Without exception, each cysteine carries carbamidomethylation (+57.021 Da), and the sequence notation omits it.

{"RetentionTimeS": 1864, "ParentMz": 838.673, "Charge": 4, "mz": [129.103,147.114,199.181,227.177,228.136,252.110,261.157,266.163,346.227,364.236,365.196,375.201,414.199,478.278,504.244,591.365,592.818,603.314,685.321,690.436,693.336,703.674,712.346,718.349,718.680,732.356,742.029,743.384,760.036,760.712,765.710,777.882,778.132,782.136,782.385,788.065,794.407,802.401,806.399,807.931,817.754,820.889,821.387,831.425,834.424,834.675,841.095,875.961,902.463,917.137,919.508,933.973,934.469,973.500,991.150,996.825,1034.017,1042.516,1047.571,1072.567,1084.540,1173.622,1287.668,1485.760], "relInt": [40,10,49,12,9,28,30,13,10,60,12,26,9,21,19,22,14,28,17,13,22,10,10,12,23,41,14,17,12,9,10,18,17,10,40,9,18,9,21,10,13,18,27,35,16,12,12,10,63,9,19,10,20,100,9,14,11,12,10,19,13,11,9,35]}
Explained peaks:
ion	m/z
y1	147.114
y2	261.157
y3	375.201
y4	504.244
y5	603.314
y6	732.356
y7	831.425
y8	902.463
y9	973.500
y10	1072.567
y11	1173.622
y12	1287.668
y14	1485.760
y14++	743.384
y16++	875.961
y19++	1034.017
y20++	1084.540
y27+++	996.825
y28+++	1042.516
y28++++	782.136
b2	227.177
b3	364.236
b4	478.278
b5	591.365
b6	690.436
b8	919.508
b9	1047.571
b10++	592.818
b16++	933.973
b20+++	760.712
b23+++	841.095
b25+++	917.137
y1-H2O	129.103
b3-H2O	346.227
a2	199.181
prec-NH3++++	834.424
int. NL	228.136
int. HN	252.110
int. HK	266.163
int. IHN	365.196
int. PTNT	414.199
prec-NH3++++ isotope	834.675
b16++ isotope	934.469
Best candidate: LIHNLVNDQHTNSDHKPTNTVAAVEVENNK 0.99
Modifications: none
Chemical formula: C141H227N45O50
Explained intensity: 73%
Backbone bonds with an ion: 23 of 29
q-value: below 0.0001
Precursor neutral mass: 3350.663 Da
Residues whose order the peaks leave open: N7-D8, N12-D14, H15-K16, P17-T18

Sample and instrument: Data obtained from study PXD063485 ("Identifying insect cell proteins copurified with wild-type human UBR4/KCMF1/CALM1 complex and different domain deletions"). The sample was prepared from Trichoplusia ni. Experimental condition: strain: High Five cells; material: purified recombinant human UBR4/KCMF1/CALM1 complex with copurified insect proteins; extract: HisTrap affinity and size-exclusion purification. Enzymatic digestion was performed using trypsin. Spectra were recorded on Orbitrap Exploris 480 using HCD fragmentation.